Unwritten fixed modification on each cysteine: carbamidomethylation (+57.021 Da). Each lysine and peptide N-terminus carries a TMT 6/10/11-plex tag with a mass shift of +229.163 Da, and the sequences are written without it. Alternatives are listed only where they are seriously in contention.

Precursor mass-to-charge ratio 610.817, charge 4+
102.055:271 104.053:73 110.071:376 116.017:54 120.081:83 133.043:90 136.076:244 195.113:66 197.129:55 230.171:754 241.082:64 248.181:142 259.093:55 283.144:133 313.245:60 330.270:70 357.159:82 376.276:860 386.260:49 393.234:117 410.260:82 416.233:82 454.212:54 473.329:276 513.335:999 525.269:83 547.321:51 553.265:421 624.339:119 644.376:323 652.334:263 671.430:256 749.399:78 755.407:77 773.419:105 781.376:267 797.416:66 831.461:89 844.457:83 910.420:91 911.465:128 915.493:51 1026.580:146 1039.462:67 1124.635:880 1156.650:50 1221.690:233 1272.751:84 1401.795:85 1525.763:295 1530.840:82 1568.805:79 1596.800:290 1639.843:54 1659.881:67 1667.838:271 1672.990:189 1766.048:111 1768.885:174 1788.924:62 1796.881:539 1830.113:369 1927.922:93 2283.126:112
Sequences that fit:
#1 YCVEEEEKAAEMHK [99%]
Modified residues: only the fixed ones | Molecular formula: C97[13C]12H173N22[15N]3O33S2 | Backbone bonds with an ion: 13 of 13 | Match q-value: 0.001 | Residues the ladder does not order: none
Interpreted peaks: 513.335 (y2) | 376.276 (y1) | 230.171 (cleaved tag) | 1796.881 (b11) | 553.265 (b2) | 110.071 (immonium H) | 644.376 (y3) | 1525.763 (b8) | 1596.800 (b9) | 1667.838 (b10) | 102.055 (immonium E) | 781.376 (b4) | 652.334 (b3) | 136.076 (immonium Y) | 1768.885 (a11) | 624.339 (a3) | 393.234 (b1) | 773.419 (y4) | 1927.922 (b12) | 910.420 (b5) | 133.043 (immonium C(cam)) | 1401.795 (y8) | 1272.751 (y7) | 525.269 (a2) | 844.457 (y5) | 1530.840 (y9) | 1568.805 (a9) | 755.407 (y4-H2O) | 104.053 (immonium M) | 1039.462 (b6) | 1659.881 (y10) | 241.082 (internal-EE-H2O) | 1788.924 (y11) | 259.093 (internal-EE) | 1639.843 (a10) | 915.493 (y6)

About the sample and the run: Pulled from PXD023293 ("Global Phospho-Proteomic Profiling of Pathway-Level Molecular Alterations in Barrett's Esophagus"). Sample source (organism): Homo sapiens. Conditions of this sample: material: esophageal biopsy; multiplexed: Barrett's esophagus, paired adjacent normal and non-Barrett's control biopsies. Peptides were produced with trypsin as the protease. Instrument: Q Exactive HF-X. Multiply charged fragments may be listed at their singly charged m/z, since the data were charge-deconvoluted.